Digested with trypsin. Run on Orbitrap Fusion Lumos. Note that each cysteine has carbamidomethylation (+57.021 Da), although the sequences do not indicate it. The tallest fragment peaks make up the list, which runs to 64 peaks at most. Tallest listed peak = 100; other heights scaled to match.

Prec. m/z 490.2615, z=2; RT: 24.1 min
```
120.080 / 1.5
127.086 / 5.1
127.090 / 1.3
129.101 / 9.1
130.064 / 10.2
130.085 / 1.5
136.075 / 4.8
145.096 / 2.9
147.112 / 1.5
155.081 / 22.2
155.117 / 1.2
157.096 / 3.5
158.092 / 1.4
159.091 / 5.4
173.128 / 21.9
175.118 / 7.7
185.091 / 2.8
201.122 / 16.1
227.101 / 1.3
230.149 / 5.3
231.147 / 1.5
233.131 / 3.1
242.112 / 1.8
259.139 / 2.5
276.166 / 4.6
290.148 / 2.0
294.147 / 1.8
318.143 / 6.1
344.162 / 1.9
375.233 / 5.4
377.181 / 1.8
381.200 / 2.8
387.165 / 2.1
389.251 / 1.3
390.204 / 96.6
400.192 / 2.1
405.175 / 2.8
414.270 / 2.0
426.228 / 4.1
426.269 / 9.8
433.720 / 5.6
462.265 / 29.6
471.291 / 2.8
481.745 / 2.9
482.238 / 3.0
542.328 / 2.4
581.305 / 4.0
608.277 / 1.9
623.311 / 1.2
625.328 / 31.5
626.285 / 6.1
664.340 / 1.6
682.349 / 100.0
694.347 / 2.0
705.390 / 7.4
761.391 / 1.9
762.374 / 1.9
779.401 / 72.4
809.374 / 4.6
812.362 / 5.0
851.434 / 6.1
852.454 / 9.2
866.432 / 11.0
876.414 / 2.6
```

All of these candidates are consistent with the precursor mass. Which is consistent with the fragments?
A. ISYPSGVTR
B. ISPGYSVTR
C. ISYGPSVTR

Chosen: B (ISPGYSVTR). Compare the matched b and y ions: 8 for A, 11 for B and 9 for C.

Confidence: 99%
Ion assignments: 127.09 is internal PG-CO; 136.08 is imm Y; 155.08 is internal PG; 157.10 is internal SP-CO; 158.09 is y1-NH3; 173.13 is a2; 175.12 is y1; 185.09 is internal SP; 201.12 is b2; 242.11 is internal SPG; 259.14 is y2-NH3; 276.17 is y2; 318.14 is internal PGY; 375.23 is y3; 381.20 is y7-H2O 2+; 390.20 is y7 2+; 405.18 is internal SPGY; 433.72 is y8 2+; 462.27 is y4; 481.75 is p-NH3 2+; 625.33 is y5; 664.34 is y6-H2O; 682.35 is y6; 761.39 is y7-H2O; 762.37 is y7-NH3; 779.40 is y7; 866.43 is y8
Further peaks fit a co-eluting peptide: KFYAGPGLK (2+, m/z 490.78): 147.11 is y1; 414.27 is y4; 471.29 is y5; 542.33 is y6; 705.39 is y7; 852.45 is y8